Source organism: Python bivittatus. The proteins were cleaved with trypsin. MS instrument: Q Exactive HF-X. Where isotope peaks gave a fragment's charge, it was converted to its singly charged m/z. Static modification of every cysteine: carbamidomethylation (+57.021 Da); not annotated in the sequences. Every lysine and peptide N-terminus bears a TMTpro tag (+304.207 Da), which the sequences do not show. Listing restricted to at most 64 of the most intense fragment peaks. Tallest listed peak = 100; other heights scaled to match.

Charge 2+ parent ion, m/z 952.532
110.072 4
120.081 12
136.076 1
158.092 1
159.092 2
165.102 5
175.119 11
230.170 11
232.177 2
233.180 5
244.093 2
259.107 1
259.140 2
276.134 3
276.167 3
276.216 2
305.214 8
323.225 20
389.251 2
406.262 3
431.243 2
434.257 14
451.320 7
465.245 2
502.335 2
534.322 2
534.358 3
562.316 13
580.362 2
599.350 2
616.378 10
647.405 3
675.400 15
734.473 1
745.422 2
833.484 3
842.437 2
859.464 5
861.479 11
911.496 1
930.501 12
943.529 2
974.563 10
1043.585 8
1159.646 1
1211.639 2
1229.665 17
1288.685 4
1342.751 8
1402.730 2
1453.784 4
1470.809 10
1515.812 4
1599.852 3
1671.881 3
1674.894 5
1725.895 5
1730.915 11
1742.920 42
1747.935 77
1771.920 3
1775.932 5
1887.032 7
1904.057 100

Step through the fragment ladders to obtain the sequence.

Neutral mass 1903.049 Da (precursor m/z 952.532, 2+).

The y series is read from the C-terminus and starts from water plus a proton (19.018):
y1 175.119: +156.101 = R
y2 276.167: +101.048 = T
y3 389.251: +113.084 = L/I
y4 502.335: +113.084 = L/I
y5 616.378: +114.043 = N
y6 745.422: +129.044 = E
y7 859.464: +114.042 = N
y8 930.501: +71.037 = A
y9 1043.585: +113.084 = L/I
y10 1229.665: +186.080 = W
y11 1342.751: +113.086 = L/I
y12 1470.809: +128.058 = Q
The last y ion falls 433.25 short of MH+, which corresponds to E with the terminal +304.21

The b-ion series, read from the N-terminus, with a start of 1.007 (one proton):
b1 434.257: +433.250 = E with the terminal +304.21
b2 562.316: +128.059 = Q
b3 675.400: +113.084 = L/I
b4 861.479: +186.079 = W
b5 974.563: +113.084 = L/I
b7 1159.646: +185.083 = a gap, perhaps A + N, or G + Q
b8 1288.685: +129.039 = E
b9 1402.730: +114.045 = N
b10 1515.812: +113.082 = L/I
How far from the last b ion to MH+ minus water? 370.23 = a gap of unknown composition

Result: EQLWLANENLITR, 1903.049 Da (calculated). The steps do not tell L from I, so the letters chosen there are not shown by the ladders.

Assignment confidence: confident, 99%
Identified fragments: 158.092 = y1-NH3, 159.092 = imm. W, 175.119 = y1, 259.140 = y2-NH3, 276.167 = y2, 305.214 = intact tag, 389.251 = y3, 406.262 = a1, 434.257 = b1, 502.335 = y4, 534.322 = a2, 562.316 = b2, 599.350 = y5-NH3, 616.378 = y5, 647.405 = a3, 675.400 = b3, 745.422 = y6, 833.484 = a4, 842.437 = y7-NH3, 859.464 = y7, 861.479 = b4, 930.501 = y8, 943.529 = p-H2O 2+, 974.563 = b5, 1043.585 = y9, 1159.646 = b7, 1229.665 = y10, 1288.685 = b8, 1342.751 = y11, 1402.730 = b9, 1453.784 = y12-NH3, 1470.809 = y12, 1515.812 = b10, 1904.057 = p